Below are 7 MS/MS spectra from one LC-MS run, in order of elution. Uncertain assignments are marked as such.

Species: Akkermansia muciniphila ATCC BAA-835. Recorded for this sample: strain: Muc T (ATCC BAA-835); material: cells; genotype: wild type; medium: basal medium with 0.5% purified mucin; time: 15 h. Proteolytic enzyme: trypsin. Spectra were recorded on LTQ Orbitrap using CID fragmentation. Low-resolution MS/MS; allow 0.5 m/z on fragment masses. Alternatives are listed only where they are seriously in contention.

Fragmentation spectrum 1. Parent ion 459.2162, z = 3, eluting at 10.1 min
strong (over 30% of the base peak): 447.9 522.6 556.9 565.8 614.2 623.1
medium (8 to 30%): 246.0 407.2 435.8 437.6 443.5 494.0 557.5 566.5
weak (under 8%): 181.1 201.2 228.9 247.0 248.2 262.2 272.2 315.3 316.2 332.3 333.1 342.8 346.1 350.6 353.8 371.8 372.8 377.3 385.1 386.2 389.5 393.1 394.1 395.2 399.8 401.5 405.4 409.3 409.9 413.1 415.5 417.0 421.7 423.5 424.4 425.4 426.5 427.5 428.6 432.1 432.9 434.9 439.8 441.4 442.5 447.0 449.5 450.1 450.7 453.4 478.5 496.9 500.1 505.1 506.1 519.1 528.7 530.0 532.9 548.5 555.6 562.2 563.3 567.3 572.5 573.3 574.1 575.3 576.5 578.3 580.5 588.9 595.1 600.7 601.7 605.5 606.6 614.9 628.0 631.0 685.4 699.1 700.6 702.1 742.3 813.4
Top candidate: MNSGGC(cam)NIRNPR (90%)
Monoisotopic mass: 1374.6245 Da; Precursor neutral mass: 1374.627 Da
Annotation:
494.0	y8^2+
522.6	y9^2+
565.8	y10^2+
623.1	y11^2+
246.0	b2
333.1	b3
447.0	b5
556.9	y10-H2O^2+

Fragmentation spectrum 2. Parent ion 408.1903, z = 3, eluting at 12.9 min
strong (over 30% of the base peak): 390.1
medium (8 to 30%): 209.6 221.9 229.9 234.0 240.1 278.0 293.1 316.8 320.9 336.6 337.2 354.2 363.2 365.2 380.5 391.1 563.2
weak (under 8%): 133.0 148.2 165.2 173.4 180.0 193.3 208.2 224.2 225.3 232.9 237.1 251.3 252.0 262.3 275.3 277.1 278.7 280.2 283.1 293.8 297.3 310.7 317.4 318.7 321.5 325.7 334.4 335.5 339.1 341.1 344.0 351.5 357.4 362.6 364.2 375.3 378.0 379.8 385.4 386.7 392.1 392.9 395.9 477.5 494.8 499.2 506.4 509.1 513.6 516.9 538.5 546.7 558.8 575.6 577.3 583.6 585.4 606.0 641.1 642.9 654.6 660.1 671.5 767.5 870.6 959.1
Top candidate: unassigned
Precursor neutral mass: 1221.549 Da

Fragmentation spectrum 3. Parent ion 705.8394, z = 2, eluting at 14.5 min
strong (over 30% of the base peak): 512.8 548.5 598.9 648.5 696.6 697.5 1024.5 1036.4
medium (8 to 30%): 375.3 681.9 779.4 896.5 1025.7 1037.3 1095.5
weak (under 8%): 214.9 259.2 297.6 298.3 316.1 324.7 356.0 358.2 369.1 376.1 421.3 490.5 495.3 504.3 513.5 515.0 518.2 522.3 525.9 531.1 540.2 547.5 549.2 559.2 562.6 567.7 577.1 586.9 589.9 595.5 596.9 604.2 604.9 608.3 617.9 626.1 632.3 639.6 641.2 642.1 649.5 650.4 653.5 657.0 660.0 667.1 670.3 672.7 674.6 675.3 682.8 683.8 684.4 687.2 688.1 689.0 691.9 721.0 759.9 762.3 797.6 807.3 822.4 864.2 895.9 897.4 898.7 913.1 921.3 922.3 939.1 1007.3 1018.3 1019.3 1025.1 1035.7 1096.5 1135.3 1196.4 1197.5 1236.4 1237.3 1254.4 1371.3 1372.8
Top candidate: none found
Precursor neutral mass: 1409.664 Da

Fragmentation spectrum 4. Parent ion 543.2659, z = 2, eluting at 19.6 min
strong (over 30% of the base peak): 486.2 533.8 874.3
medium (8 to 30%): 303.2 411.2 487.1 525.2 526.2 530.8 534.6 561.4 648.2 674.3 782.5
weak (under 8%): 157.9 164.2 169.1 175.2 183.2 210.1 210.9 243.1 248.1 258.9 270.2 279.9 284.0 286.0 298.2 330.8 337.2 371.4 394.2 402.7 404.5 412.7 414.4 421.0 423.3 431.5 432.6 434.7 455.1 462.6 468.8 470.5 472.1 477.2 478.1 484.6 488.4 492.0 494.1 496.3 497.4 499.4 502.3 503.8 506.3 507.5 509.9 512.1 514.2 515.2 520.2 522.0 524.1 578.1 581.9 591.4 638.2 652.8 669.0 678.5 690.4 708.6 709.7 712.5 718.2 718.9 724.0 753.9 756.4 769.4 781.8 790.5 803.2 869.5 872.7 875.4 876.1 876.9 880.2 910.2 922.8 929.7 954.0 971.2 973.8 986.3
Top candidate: no peptide assigned
Precursor neutral mass: 1084.517 Da

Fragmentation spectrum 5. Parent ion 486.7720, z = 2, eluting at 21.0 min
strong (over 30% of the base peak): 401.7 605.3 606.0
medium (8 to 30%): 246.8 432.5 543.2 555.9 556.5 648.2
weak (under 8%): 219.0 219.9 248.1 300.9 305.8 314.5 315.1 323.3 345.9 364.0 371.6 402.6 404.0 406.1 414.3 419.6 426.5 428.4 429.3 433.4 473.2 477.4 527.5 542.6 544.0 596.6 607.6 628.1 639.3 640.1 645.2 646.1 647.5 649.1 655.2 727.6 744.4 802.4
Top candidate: unidentified
Precursor neutral mass: 971.529 Da

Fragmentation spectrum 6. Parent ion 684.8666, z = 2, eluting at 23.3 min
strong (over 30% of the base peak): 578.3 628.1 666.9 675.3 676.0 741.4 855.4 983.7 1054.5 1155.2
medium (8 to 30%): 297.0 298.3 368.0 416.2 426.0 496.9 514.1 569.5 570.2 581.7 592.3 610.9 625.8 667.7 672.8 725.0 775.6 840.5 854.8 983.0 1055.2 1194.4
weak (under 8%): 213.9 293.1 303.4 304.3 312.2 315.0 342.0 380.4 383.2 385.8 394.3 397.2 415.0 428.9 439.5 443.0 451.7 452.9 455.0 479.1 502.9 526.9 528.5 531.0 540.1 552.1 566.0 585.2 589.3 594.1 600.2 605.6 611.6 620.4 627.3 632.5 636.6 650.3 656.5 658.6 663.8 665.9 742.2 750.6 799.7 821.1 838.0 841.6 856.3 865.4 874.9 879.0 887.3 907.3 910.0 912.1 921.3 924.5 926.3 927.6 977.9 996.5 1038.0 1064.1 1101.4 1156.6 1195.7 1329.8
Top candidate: unidentified
Precursor neutral mass: 1367.719 Da

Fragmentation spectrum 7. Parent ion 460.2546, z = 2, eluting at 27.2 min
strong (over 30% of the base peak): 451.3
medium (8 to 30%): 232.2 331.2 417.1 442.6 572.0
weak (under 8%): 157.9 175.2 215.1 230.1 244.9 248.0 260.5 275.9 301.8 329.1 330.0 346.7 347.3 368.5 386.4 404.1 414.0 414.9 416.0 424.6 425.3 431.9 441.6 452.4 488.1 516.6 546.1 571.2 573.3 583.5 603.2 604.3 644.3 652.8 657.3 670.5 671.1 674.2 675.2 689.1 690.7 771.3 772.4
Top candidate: QFALEVGR (90%)
Monoisotopic mass: 918.4923 Da; Precursor neutral mass: 918.495 Da
Annotation:
175.2	y1
232.2	y2
331.2	y3
573.3	y5
644.3	y6
329.1	b3-H2O
451.3	parent-H2O^2+